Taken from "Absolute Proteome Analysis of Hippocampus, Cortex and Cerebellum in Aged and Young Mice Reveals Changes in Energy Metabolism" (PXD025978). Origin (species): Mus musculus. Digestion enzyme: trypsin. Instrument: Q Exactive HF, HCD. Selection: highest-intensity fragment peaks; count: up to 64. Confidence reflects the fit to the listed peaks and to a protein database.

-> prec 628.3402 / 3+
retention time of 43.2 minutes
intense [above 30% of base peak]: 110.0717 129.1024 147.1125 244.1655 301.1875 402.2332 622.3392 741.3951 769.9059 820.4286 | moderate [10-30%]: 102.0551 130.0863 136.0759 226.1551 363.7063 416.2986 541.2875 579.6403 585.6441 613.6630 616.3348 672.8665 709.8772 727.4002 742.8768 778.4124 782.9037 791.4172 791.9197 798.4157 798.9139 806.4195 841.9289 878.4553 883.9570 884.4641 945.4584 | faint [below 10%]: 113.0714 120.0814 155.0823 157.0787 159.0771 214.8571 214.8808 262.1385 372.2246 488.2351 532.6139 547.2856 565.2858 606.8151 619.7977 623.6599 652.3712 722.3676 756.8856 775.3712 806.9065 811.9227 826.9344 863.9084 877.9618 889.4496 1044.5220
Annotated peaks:
147.11 → y1
244.17 → y2
301.19 → y3
402.23 → y4
945.46 → y8
1044.52 → y9
363.71 → b6^2
672.87 → b11^2
741.40 → b12^2
791.92 → b13^2
820.43 → b14^2
129.10 → y1-H2O
130.09 → y1-NH3
226.16 → y2-H2O
791.42 → y13-NH3^2
826.93 → y14-NH3^2
883.96 → y15-NH3^2
782.90 → b13-H2O^2
811.92 → b14-NH3^2
622.34 → precursor-H2O^3
155.08 → internal-GP
159.08 → internal-TG
102.06 → imm. E
110.07 → imm. H
136.08 → imm. Y
884.46 → y15-NH3^2 M+1
Candidates:
  VNARERIVGWYHTGPK, probability 0.99
Modifications: none
Elemental formula: C85H131N27O22
Calculated mass: 1881.9962 Da
Intensity explained: 63%
Bonds covered: 8 of 15
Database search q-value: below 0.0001
Protein: 26S proteasome non-ATPase regulatory subunit 7 (Psmd7, P26516)
Position in protein: 85-100
Neutral mass: 1881.999 Da
Order taken from the database: V1-R6, G9-Y11